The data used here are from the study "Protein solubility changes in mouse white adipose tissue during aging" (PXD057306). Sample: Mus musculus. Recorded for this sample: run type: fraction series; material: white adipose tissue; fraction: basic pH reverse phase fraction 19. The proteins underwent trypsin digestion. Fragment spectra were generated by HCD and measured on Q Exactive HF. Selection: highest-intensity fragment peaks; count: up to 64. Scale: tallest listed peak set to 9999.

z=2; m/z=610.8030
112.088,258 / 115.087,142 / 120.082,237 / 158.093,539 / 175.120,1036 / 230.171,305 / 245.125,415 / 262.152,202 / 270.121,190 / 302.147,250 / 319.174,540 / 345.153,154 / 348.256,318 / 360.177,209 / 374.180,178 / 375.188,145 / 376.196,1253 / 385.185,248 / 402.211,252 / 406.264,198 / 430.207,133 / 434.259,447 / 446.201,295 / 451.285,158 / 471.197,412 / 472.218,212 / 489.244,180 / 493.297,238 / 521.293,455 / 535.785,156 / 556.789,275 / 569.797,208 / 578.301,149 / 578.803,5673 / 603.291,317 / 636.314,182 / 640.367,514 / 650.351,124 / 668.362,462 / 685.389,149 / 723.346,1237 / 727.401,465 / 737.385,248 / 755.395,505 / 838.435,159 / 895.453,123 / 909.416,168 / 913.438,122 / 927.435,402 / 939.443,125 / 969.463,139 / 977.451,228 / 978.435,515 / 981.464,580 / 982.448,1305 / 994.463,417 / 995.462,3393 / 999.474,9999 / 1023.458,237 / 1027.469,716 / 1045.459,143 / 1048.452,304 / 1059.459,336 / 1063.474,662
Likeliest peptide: [+304.2071]-ESFSM[+15.9949]GSR [high]
Calculated monoisotopic mass: 1219.5828 Da
Matched intensity: 37%
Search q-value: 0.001
From protein: Seminal vesicle secretory protein 4 (Svs4, P18419)
Measured neutral mass: 1219.591 Da
Identified fragments:
112.088  immonium R-NH3
120.082  immonium F
158.093  y1-NH3
175.120  y1
245.125  y2-NH3
262.152  y2
302.147  y3-NH3
319.174  y3
402.211  y4-CH4SO
406.264  a1
434.259  b1
489.244  y5-CH4SO
493.297  a2
521.293  b2
578.803  prec-CH4SO^2+
636.314  y6-CH4SO
640.367  a3
650.351  b3-H2O
668.362  b3
723.346  y7-CH4SO
727.401  a4
737.385  b4-H2O
755.395  b4
838.435  b5-CH4SO
895.453  b6-CH4SO